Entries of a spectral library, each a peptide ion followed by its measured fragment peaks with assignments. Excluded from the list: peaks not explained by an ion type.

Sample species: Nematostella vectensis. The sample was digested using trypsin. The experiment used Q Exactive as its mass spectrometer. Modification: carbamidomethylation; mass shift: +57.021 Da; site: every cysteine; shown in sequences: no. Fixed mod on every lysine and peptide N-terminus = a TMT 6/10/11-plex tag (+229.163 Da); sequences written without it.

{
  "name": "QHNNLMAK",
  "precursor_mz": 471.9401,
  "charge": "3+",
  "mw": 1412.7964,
  "peaks": [[104.053, 58, "M immonium"], [110.071, 168, "H immonium"], [229.092, 65, "int. NN"], [230.169, 380, "whole tag"], [330.232, 60, "a1"], [353.185, 28, "b4-H2O^2"], [358.227, 226, "b1"], [376.274, 329, "y1"], [447.311, 712, "y2"], [467.291, 341, "a2"], [495.286, 501, "b2"], [578.351, 521, "y3"], [581.334, 75, "a3"], [591.318, 23, "b3-H2O"], [609.328, 749, "b3"], [691.434, 82, "y4"], [695.376, 360, "a4"], [706.344, 278, "b4-NH3"], [723.371, 999, "b4"], [805.477, 29, "y5"], [808.460, 85, "a5"], [819.428, 62, "b5-NH3"], [836.455, 115, "b5"]]
}
ID confidence: almost certain